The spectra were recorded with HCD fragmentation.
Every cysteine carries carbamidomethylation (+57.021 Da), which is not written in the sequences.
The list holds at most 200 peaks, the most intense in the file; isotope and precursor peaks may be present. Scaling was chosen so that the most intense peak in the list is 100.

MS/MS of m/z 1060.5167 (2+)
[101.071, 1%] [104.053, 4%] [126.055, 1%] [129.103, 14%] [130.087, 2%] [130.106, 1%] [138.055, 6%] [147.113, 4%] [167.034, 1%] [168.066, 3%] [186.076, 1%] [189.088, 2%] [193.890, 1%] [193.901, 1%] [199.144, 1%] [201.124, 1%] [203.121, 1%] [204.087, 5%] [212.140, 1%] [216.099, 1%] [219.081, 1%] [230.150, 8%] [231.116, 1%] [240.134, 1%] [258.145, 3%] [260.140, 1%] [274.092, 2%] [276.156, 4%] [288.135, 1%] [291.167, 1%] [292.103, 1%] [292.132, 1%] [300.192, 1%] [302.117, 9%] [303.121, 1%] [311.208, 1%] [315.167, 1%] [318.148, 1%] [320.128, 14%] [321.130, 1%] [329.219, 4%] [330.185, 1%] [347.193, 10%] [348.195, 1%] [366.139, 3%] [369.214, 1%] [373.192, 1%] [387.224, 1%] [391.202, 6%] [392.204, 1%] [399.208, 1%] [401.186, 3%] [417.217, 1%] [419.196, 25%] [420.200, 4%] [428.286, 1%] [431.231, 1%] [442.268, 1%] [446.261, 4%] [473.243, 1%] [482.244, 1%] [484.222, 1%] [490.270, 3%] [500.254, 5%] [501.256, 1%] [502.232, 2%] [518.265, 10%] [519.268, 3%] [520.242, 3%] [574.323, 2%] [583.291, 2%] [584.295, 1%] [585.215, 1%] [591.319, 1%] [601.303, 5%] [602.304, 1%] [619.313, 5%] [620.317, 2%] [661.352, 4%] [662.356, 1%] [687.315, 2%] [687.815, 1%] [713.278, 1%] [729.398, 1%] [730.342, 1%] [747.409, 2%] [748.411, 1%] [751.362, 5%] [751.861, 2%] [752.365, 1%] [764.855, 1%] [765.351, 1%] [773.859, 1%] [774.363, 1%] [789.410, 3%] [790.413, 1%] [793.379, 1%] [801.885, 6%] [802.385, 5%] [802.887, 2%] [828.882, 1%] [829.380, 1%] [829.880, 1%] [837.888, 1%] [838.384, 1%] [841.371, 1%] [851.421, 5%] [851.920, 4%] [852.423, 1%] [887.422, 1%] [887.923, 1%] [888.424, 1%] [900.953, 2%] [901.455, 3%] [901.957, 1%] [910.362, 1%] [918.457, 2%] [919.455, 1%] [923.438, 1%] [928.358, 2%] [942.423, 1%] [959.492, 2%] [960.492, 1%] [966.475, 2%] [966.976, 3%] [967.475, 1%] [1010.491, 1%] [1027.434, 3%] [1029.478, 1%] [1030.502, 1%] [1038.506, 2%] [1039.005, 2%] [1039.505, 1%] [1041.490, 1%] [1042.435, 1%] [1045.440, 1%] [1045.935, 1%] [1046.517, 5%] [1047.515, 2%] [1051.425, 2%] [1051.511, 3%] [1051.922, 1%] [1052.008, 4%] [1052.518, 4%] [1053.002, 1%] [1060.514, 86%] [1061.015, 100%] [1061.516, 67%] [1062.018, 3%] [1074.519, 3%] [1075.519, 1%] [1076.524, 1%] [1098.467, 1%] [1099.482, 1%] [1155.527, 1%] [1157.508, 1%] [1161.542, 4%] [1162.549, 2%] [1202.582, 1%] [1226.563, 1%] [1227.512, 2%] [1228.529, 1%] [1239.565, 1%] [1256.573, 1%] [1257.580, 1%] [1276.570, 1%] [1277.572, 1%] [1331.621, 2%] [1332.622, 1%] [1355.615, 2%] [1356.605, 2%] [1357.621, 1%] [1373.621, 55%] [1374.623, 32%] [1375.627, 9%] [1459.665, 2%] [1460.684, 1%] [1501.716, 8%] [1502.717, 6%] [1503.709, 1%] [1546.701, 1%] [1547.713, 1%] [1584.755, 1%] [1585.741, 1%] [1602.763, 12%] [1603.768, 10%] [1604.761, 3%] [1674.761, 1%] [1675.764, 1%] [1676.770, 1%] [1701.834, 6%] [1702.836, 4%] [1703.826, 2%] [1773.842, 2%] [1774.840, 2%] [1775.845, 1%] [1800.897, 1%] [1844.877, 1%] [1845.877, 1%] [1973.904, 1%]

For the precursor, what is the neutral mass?
2119.019 Da = 2 × (m/z − 1.00728).

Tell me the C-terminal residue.
K, that is, lysine.

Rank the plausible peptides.
TSMVVTKPDDQEQSQVAEK (near certain, 99%)

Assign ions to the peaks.
101.071,immonium Q
104.053,immonium M
129.103,y(1)-H2O
130.087,y(1)-NH3
130.106,y(1)-H2O+i
147.113,y(1)
189.088,b(2)
199.144,VV internal
201.124,VT internal
203.121,MV-CO internal
212.140,TK-H2O internal
216.099,QS internal
219.081,SM internal
230.150,TK internal
231.116,MV internal
258.145,y(2)-H2O
276.156,y(2)
292.132,a(3)
300.192,VVT internal
302.117,b(3)-H2O
303.121,b(3)-H2O+i
311.208,VTK-H2O internal
315.167,SQV internal
318.148,SMV internal
320.128,b(3)
321.130,b(3)+i
329.219,VTK internal
330.185,MVV internal
347.193,y(3)
348.195,y(3)+i
391.202,a(4)
392.204,a(4)+i
401.186,b(4)-H2O
417.217,SMVV internal
419.196,b(4)
420.200,b(4)+i
428.286,VVTK internal
431.231,MVVT internal
446.261,y(4)
490.270,a(5)
500.254,b(5)-H2O
501.256,b(5)-H2O+i
518.265,b(5)
519.268,b(5)+i
574.323,y(5)
585.215,PDDQE internal
591.319,a(6)
601.303,b(6)-H2O
602.304,b(6)-H2O+i
619.313,b(6)
620.317,b(6)+i
661.352,y(6)
662.356,y(6)+i
687.315,y(12)²⁺
687.815,y(12)²⁺+i
713.278,PDDQEQ internal
729.398,b(7)-H2O
730.342,b(13)²⁺
747.409,b(7)
748.411,b(7)+i
751.362,y(13)²⁺
751.861,y(13)²⁺+i
752.365,y(13)²⁺+2i
764.855,b(14)-H2O²⁺
765.351,b(14)-H2O²⁺+i
773.859,b(14)²⁺
774.363,b(14)²⁺+i
789.410,y(7)
790.413,y(7)+i
793.379,y(14)-NH3²⁺
801.885,y(14)²⁺
802.385,y(14)²⁺+i
802.887,y(14)²⁺+2i
828.882,b(15)-H2O²⁺
829.380,b(15)-H2O²⁺+i
829.880,b(15)-H2O²⁺+2i
837.888,b(15)²⁺
838.384,b(15)²⁺+i
851.421,y(15)²⁺
851.920,y(15)²⁺+i
852.423,y(15)²⁺+2i
887.422,b(16)²⁺
887.923,b(16)²⁺+i
888.424,b(16)²⁺+2i
900.953,y(16)²⁺
901.455,y(16)²⁺+i
901.957,y(16)²⁺+2i
918.457,y(8)
919.455,y(8)+i
959.492,b(9)
960.492,b(9)+i
966.475,y(17)²⁺
966.976,y(17)²⁺+i
967.475,y(17)²⁺+2i
1029.478,y(9)-NH3
1046.517,y(9)
1047.515,y(9)+i
1051.511,precursor-H2O²⁺
1052.008,precursor-H2O²⁺+i
1052.518,precursor-H2O²⁺+2i
1060.514,precursor²⁺
1061.015,precursor²⁺+i
1061.516,precursor²⁺+2i
1062.018,precursor²⁺+3i
1074.519,b(10)
1075.519,b(10)+i
1076.524,b(10)+2i
1161.542,y(10)
1162.549,y(10)+i
1202.582,b(11)
1276.570,y(11)
1277.572,y(11)+i
1331.621,b(12)
1332.622,b(12)+i
1355.615,y(12)-H2O
1356.605,y(12)-NH3
1373.621,y(12)
1374.623,y(12)+i
1375.627,y(12)+2i
1459.665,b(13)
1501.716,y(13)
1502.717,y(13)+i
1503.709,y(13)+2i
1546.701,b(14)
1547.713,b(14)+i
1584.755,y(14)-H2O
1585.741,y(14)-NH3
1602.763,y(14)
1603.768,y(14)+i
1604.761,y(14)+2i
1674.761,b(15)
1675.764,b(15)+i
1676.770,b(15)+2i
1701.834,y(15)
1702.836,y(15)+i
1703.826,y(15)+2i
1773.842,b(16)
1774.840,b(16)+i
1775.845,b(16)+2i
1800.897,y(16)
1844.877,b(17)
1845.877,b(17)+i
1973.904,b(18)

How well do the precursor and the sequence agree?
+4.0 ppm, based on a calculated m/z of 1060.5124.

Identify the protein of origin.
Inter-alpha-trypsin inhibitor heavy chain H4 (ITIH4, Q14624), residues 589 to 607.